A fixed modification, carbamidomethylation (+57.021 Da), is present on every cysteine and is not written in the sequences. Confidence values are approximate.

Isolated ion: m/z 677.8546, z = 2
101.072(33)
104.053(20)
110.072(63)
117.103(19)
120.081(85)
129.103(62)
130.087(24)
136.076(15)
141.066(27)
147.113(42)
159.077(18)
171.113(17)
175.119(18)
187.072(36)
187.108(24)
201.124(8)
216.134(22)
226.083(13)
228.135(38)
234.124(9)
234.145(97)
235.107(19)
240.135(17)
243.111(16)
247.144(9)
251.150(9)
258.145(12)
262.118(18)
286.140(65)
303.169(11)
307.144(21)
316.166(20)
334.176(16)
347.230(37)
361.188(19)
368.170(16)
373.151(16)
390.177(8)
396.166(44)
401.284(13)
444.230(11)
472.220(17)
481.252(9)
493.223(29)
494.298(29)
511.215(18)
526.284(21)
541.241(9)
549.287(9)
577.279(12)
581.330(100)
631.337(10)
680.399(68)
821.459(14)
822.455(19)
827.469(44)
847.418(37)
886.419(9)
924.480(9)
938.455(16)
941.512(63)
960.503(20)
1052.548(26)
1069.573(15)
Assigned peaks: 147.113 y1, 234.145 y2, 347.230 y3, 494.298 y4, 581.330 y5, 680.399 y6, 827.469 y7, 941.512 y8, 1069.573 y9, 187.072 b2, 286.140 b3, 129.103 y1-18, 130.087 y1-17, 216.134 y2-18, 924.480 y8-17, 1052.548 y9-17, 526.284 y9-18^2, 511.215 b5-17, 159.077 a2, 258.145 a3, 187.108 VS internal, 201.124 IS internal, 228.135 VQ internal, 234.124 NF-28 internal, 235.107 SF internal, 243.111 QN internal, 247.144 FV internal, 262.118 NF internal, 316.166 FVS-18 internal, 334.176 FVS internal, 361.188 NFV internal, 390.177 QNF internal, 101.072 Q immonium, 120.081 F immonium
First choice: ADVQNFVSFISK
Probability: 99%
Monoisotopic mass: 1353.6929 Da
Precursor mass error: +1.3 ppm
Explained intensity: 67%
Bonds covered: 10 of 11
Protein: Enoyl-CoA delta isomerase 1, mitochondrial (ECI1, P42126)
Position in protein: 272-283
Neutral mass: 1353.695 Da

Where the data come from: Sample organism: Homo sapiens. Sample details: material: colon mucosa biopsy (sigmoid); clinical group: healthy control; method: nanoLC C18, Q Exactive Plus, positive DDA, label-free. Fragmentation | HCD.